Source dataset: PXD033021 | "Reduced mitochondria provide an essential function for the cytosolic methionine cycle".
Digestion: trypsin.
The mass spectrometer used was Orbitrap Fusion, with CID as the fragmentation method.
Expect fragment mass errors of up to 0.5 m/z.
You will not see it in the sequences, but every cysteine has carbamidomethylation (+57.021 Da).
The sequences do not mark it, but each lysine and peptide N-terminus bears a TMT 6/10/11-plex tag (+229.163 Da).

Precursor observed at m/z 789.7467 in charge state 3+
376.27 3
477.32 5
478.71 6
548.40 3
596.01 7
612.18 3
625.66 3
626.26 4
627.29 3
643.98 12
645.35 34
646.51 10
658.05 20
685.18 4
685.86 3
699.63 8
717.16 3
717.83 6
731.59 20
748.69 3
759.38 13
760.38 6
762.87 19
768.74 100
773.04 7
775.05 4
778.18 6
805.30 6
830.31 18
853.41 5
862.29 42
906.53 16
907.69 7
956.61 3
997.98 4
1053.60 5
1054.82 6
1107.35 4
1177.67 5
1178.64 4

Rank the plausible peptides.
1) LSEM[Oxidation]LWGDHFFNPATK: 0.99

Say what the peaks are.
y1 376.27 | y2 477.32 | y3 548.40 | y8^2 596.01 | y4 645.35 | y4 M+1 646.51 | b9^2 658.05 | b10^2 731.59 | y5 759.38 | y5 M+1 760.38 | y11^2 775.05 | b12^2 862.29 | y6 906.53 | y6 M+1 907.69 | y7 1053.60 | b8 1177.67 | b8 M+1 1178.64

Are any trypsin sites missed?
Zero missed sites.